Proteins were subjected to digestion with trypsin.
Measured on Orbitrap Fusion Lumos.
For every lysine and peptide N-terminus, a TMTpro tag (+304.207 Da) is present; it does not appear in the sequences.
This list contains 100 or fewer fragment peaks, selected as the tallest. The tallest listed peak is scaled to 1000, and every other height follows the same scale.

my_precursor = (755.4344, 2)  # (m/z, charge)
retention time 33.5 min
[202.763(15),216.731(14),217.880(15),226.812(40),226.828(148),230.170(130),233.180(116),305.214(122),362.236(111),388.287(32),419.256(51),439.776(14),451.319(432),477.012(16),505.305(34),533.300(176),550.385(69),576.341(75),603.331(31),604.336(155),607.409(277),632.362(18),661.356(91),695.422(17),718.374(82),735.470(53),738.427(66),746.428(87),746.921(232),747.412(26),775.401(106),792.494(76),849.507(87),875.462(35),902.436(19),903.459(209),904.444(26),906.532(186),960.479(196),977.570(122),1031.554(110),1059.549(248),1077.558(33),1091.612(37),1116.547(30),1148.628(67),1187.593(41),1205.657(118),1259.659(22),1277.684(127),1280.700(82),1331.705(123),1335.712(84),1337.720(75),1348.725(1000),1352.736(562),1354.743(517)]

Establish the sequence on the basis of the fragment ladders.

The precursor's neutral mass is 1508.854 Da, given m/z 755.4344 and charge 2+.

y series, read from the C-terminus, starting from water plus a proton (19.018):
y1 451.319: +432.301 = K(+304.21)
y2 550.385: +99.066 = V
y3 607.409: +57.024 = G
y4 735.470: +128.061 = Q
y5 792.494: +57.024 = G
y6 849.507: +57.013 = G
y7 906.532: +57.025 = G
y8 977.570: +71.038 = A
y9 1091.612: +114.042 = N
y10 1148.628: +57.016 = G
Going from the last y ion to the whole peptide (MH+): 361.23 = G with the terminal +304.21

The b series goes from the N-terminus, and its starting value is a proton (1.007):
b1 362.236: +361.229 = G with the terminal +304.21
b2 419.256: +57.020 = G
b3 533.300: +114.044 = N
b4 604.336: +71.036 = A
b5 661.356: +57.020 = G
b6 718.374: +57.018 = G
b7 775.401: +57.027 = G
b8 903.459: +128.058 = Q
b9 960.479: +57.020 = G
b10 1059.549: +99.070 = V
The whole peptide (MH+ - H2O) lies 432.30 above the last b ion, matching K(+304.21)

The peptide matched here is GGNAGGGQGVK; its mass is calculated as 1508.856 Da.

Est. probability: 99%
Fragment annotation: 451.319 y1 | 607.409 y3 | 1059.549 b10 | 746.921 parent-NH3^2 | 903.459 b8 | 960.479 b9 | 906.532 y7 | 533.300 b3 | 604.336 b4 | 305.214 tag ion | 977.570 y8 | 362.236 b1 | 1031.554 a10 | 775.401 b7 | 661.356 b5 | 849.507 y6 | 746.428 parent-H2O^2 | 718.374 b6 | 792.494 y5 | 576.341 a4 | 550.385 y2 | 1148.628 y10 | 735.470 y4 | 419.256 b2 | 1091.612 y9 | 875.462 a8 | 505.305 a3